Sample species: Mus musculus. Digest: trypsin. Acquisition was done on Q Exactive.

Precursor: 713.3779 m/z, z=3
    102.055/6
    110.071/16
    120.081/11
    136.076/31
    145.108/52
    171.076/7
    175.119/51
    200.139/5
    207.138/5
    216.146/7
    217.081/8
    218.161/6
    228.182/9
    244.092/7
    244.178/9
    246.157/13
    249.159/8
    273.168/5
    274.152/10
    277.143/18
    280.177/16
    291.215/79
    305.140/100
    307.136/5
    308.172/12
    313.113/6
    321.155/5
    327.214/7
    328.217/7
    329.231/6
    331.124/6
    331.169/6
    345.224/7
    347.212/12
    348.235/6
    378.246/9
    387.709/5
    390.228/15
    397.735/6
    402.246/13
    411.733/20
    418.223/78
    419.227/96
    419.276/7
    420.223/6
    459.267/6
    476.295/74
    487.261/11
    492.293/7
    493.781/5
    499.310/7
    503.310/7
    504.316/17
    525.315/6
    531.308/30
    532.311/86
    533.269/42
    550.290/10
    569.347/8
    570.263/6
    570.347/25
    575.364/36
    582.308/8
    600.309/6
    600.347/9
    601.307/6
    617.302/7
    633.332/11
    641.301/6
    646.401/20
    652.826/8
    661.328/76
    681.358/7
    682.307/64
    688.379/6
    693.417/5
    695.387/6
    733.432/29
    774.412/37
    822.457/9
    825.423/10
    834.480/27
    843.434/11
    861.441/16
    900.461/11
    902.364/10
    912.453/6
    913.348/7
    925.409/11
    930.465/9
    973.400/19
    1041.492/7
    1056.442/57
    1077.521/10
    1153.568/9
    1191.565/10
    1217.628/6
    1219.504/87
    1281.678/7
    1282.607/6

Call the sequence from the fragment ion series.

Precursor record: m/z 713.3779 | charge 3+ | neutral mass 2137.112 Da.

The y ions, taken from the C-terminus, build up from water plus a proton (19.018):
y1 291.215: +272.197 = K(+144.10)
y2 419.276: +128.061 = Q
y3 476.295: +57.019 = G
y4 575.364: +99.069 = V
y5 646.401: +71.037 = A
y6 733.432: +87.031 = S
y7 834.480: +101.048 = T
Last y -> MH+ (whole peptide): 1303.64 = a gap of unknown composition

Start at 1.007 (a proton) and follow the b series from the N-terminus:
b1 244.178: +243.171 = V with the terminal +144.10
b(n) 533.269: +289.091 = a gap, perhaps C(+57.02) + E
b(n) 661.328: +128.059 = Q
b(n) 774.412: +113.084 = L/I
b(n) 861.441: +87.029 = S
b(n) 1077.521: +216.080 = a gap, perhaps D + T, or E + S
b(n) 1191.565: +114.044 = N

Across the two ladders, b 1191.565 to the complement of y 834.480: 113.08 = L/I

Putting the steps together: [iTRAQ4plex]-V[289.091]QLS[216.080]NLTSAVGQK[iTRAQ4plex]. This is not a full sequence. Each L may be isoleucine.

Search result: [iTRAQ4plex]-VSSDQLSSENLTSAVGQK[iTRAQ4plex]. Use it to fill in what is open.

Gap 289.091 -> SSD (289.091)
Gap 216.080 -> SE (216.075)
Its calculated mass is 2137.111 Da, and the precursor gives 2137.112.

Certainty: almost certain, 99%
Labelled peaks: Imm-E = 102.055, intact tag = 145.108, b1 = 244.178, y1 = 291.215, int(SDQ-H2O) = 313.113, int(SDQ) = 331.124, y2-NH3 = 402.246, y2 = 419.276, y3-NH3 = 459.267, y3 = 476.295, y9++ = 531.308, b4 = 533.269, y4 = 575.364, a5 = 633.332, y5 = 646.401, b5 = 661.328, y6 = 733.432, b6 = 774.412, y7 = 834.480, b7-H2O = 843.434, b7 = 861.441, b8-H2O = 930.465, b9 = 1077.521, b10 = 1191.565